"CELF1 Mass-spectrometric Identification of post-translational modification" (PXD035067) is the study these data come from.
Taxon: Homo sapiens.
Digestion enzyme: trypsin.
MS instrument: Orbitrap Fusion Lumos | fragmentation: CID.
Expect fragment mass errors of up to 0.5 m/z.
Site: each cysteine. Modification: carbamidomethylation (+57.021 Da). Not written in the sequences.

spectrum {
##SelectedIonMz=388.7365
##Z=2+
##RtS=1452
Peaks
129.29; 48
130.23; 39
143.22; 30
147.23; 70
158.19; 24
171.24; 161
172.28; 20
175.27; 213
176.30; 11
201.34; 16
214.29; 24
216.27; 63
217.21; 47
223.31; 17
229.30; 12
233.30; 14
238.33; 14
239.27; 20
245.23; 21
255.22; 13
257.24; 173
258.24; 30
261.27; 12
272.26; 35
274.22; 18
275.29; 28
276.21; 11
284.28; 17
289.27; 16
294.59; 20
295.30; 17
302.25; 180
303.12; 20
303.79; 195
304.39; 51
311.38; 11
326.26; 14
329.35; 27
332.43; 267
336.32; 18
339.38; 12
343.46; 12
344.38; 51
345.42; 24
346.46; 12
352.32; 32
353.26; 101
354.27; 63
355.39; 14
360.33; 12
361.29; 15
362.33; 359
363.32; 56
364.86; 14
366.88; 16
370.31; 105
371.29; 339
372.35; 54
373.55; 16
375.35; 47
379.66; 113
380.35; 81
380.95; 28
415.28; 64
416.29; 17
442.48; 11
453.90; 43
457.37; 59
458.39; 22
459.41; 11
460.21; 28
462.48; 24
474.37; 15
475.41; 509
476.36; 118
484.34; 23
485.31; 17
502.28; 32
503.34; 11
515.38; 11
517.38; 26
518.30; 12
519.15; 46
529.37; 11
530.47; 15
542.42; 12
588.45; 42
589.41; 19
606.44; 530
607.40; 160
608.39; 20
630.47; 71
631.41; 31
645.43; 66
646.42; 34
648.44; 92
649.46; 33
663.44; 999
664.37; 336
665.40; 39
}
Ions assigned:
ion	m/z
y1 +K	147.23
y2 +K	275.29
y3 +S	362.33
y4 +I	475.41
y5 +M	606.44
y5^2+	303.79
y6 +G	663.44
y6^2+	332.43
b2 +IG	171.24
b3 +M	302.25
b4 +I	415.28
b5 +S	502.28
b6 +K	630.47
y2-18	257.24
y4-18	457.37
y5-18	588.45
y6-18	645.43
b5-18	484.34
a2	143.22
prec-18^2+	379.66
y3 iso1	363.32
b4 iso1	416.29
y4 iso1	476.36
b5 iso1	503.34
y5 iso1	607.40
b6 iso1	631.41
y6 iso1	664.37
Possible sequences:
1) IGMISKK (prob. 99%)
Formula: C34H65N9O9S
Calculated mass: 775.4626 Da
Matched intensity: 65%
Bonds covered: 6 of 6
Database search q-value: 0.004
From protein: CUGBP Elav-like family member 1 (CELF1, Q92879)
Location: 112-118
Organism: Homo sapiens
Neutral mass: 775.458 Da